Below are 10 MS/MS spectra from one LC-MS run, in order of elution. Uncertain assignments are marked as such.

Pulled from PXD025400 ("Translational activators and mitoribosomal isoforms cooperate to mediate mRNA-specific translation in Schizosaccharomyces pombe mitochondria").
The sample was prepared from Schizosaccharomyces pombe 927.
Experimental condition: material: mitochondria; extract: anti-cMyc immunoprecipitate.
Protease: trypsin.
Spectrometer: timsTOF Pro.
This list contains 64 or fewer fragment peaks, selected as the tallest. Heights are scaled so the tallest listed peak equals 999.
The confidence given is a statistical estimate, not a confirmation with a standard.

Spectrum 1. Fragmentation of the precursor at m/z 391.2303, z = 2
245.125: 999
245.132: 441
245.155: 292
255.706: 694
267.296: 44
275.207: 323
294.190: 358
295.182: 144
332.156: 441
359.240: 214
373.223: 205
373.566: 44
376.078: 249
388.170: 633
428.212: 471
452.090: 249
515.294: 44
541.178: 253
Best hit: none found

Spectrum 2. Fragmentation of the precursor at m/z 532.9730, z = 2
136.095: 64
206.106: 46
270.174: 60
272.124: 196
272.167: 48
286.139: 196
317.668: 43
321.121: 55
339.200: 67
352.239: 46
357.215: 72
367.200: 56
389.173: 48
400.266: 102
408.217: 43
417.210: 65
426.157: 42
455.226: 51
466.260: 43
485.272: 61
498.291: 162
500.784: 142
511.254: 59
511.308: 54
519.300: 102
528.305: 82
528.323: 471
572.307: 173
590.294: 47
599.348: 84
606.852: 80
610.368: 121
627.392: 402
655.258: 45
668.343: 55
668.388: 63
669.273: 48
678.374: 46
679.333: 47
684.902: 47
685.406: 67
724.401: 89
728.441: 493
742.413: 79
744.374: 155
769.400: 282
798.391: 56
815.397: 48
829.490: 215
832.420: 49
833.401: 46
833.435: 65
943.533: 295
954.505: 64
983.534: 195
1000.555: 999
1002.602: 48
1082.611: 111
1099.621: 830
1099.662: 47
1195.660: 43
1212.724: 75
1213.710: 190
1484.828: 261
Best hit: none found

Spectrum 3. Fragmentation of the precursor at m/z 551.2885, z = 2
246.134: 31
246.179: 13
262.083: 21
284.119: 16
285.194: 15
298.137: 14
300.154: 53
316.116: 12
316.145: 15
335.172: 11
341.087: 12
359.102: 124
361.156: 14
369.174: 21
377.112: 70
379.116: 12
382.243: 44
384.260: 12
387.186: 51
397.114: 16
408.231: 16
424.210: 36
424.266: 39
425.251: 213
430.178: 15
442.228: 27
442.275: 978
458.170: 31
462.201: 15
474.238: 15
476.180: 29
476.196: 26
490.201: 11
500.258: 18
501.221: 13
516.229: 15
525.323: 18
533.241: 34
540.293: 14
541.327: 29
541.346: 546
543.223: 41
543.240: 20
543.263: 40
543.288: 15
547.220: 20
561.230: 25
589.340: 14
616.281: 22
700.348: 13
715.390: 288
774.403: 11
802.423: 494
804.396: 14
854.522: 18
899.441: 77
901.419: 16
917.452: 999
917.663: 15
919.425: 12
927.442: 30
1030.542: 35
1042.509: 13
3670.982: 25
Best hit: ALEWLQGER
Match probability: 0.25
Peak assignments: 500.258 = b4 | 899.441 = y7-H2O | 917.452 = y7 | 927.442 = b8 | 1030.542 = y8

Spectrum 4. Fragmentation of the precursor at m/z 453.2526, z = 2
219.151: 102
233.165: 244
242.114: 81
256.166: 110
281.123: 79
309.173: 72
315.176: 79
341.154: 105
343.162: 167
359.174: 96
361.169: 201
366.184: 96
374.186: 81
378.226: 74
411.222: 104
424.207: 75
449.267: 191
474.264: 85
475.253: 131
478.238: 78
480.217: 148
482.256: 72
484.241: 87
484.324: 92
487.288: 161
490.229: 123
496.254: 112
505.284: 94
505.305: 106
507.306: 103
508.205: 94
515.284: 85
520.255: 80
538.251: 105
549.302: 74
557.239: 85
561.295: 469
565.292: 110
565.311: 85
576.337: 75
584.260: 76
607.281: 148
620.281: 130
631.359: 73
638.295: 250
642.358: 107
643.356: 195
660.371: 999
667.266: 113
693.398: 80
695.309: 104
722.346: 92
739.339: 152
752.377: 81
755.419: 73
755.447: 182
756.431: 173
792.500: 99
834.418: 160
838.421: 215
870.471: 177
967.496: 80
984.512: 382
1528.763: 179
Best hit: none found

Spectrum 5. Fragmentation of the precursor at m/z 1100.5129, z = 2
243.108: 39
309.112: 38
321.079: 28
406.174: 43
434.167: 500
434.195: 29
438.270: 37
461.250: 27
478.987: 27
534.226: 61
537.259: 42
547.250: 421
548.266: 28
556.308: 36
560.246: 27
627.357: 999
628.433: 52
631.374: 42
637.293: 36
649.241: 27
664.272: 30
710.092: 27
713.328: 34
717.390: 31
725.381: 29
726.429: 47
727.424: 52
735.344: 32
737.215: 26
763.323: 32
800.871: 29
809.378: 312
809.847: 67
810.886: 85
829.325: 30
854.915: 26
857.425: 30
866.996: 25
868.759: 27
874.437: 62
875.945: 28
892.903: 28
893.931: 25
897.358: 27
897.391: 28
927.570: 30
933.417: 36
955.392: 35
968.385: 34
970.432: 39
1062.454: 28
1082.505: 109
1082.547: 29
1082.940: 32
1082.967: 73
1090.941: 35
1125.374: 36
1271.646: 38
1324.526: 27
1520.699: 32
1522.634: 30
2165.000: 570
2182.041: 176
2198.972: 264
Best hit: unassigned

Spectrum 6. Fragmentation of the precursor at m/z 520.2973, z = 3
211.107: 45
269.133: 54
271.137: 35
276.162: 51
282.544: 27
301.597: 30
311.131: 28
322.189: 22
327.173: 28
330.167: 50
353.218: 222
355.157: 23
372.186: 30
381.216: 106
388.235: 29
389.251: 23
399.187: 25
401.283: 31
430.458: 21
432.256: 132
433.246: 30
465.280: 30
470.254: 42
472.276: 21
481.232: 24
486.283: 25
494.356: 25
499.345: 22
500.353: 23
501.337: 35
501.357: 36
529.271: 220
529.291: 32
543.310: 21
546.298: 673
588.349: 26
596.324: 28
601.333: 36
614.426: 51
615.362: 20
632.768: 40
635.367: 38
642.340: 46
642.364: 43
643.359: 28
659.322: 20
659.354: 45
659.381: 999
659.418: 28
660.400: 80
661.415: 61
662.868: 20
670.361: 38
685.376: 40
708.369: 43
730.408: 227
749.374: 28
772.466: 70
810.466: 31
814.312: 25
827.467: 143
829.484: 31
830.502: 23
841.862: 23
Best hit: unassigned

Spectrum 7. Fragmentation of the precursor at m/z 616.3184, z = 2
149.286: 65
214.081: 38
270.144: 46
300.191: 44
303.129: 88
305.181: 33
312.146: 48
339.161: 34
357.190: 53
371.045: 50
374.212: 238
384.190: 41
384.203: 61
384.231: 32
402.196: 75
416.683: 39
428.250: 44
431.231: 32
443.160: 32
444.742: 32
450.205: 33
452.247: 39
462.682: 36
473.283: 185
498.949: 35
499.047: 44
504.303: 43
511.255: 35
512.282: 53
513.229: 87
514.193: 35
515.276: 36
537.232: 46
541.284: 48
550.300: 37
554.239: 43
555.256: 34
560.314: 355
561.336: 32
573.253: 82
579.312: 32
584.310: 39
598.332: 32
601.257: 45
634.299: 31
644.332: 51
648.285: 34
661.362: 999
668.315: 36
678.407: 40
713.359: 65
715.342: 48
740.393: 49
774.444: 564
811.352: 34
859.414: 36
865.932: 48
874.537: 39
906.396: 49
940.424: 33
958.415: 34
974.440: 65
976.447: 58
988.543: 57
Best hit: unassigned

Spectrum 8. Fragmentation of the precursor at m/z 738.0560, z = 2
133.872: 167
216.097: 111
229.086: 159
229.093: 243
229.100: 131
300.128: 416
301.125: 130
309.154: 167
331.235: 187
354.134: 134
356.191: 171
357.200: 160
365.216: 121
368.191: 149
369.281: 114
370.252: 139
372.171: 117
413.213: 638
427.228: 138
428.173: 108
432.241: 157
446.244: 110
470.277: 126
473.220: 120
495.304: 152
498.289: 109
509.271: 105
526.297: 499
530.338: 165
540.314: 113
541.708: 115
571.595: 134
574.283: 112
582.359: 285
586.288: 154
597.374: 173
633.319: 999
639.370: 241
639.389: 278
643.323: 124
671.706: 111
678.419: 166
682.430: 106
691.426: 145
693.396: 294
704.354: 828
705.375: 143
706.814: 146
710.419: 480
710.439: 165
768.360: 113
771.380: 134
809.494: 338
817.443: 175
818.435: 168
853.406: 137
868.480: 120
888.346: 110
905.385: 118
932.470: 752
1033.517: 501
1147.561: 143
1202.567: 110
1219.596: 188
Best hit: no reliable match

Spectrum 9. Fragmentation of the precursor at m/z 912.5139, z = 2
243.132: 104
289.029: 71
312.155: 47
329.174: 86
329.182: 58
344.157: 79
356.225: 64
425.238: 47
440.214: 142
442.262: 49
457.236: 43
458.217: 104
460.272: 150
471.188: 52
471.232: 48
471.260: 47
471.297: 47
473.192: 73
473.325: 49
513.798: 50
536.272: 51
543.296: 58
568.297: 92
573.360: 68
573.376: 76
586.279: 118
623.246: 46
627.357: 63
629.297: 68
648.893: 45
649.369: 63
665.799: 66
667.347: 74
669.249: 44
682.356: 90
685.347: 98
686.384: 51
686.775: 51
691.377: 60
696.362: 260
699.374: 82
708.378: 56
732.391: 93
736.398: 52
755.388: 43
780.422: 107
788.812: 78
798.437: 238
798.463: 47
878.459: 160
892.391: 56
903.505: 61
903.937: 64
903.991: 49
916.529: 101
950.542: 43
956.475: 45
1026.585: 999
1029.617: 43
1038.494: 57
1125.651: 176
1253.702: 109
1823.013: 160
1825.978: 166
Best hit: IEISQQVPENLIELAK
Match probability: 0.90
Peak assignments: 243.132 = b2 | 329.182 = int(ISQ) | 344.157 = int(SQQ) | 425.238 = b4-H2O | 440.214 = int(VPEN) | 442.262 = y4-H2O | 460.272 = y4 | 513.798 = y9^2+ | 573.360 = y5 | 627.357 = y11^2+ | 691.377 = y12^2+ | 699.374 = b6 | 780.422 = b7-H2O | 798.437 = b7 | 878.459 = b8-NH3 | 903.505 = p-H2O^2+ | 903.991 = p-NH3^2+ | 1026.585 = y9 | 1125.651 = y10 | 1253.702 = y11

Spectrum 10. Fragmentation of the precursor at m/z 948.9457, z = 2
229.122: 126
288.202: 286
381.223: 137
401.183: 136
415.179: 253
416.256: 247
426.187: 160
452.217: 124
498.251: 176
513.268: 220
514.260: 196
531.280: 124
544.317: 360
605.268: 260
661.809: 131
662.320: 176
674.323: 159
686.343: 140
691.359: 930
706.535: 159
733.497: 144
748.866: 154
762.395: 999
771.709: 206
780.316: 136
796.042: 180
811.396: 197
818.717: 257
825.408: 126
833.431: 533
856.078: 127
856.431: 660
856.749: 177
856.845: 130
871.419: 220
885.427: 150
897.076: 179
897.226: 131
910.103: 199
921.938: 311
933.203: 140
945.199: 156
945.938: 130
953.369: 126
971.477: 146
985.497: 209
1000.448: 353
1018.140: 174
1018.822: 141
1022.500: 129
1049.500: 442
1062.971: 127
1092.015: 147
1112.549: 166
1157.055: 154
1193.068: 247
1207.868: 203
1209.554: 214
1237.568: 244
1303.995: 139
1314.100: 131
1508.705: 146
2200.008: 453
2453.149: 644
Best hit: no confident match